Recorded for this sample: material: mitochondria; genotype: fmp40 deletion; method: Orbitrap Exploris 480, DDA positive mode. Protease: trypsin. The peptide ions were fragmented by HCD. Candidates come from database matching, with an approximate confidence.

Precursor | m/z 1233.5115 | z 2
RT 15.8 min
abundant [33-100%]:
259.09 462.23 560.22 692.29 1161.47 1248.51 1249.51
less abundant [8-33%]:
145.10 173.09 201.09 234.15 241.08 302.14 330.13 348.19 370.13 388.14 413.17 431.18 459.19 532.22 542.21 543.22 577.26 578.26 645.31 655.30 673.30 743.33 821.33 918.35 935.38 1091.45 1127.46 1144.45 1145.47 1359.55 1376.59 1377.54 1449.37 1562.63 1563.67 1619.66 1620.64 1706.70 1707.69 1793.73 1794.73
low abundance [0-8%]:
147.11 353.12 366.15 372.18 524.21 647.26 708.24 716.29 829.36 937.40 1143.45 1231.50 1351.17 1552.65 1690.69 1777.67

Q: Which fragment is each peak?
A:
y1 +K: 147.11
y2 +S: 234.15
y3 +N: 348.19
y4 +N: 462.23
y5 +D: 577.26
y6 +D: 692.29
y7 +E: 821.33
y8 +N: 935.38
y10 +PE: 1161.47
y11 +S: 1248.51
y12 +Q: 1376.59
y14 +GE: 1562.63
y15 +G: 1619.66
y16 +S: 1706.70
y17 +S: 1793.73
b2 +TA: 173.09
b3 +E: 302.14
b4 +E: 431.18
b5 +E: 560.22
b6 +L: 673.30
y8-NH3: 918.35
y10-H2O: 1143.45
y10-NH3: 1144.45
y11-NH3: 1231.50
y12-NH3: 1359.55
b4-H2O: 413.17
b5-H2O: 542.21
b6-H2O: 655.30
b8-H2O: 829.36
a2: 145.10
a6: 645.31
internal AE: 201.09
internal EE-H2O: 241.08
internal EE: 259.09
internal AEE: 330.13
internal EEE-H2O: 370.13
internal EEL: 372.18
internal EEE: 388.14
y11 13C: 1249.51
y17 13C: 1794.73

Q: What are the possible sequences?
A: TAEEELSSGGEQSPENEDDNNSK
Confidence in the match: near certain, 99%
Competing matches: none in contention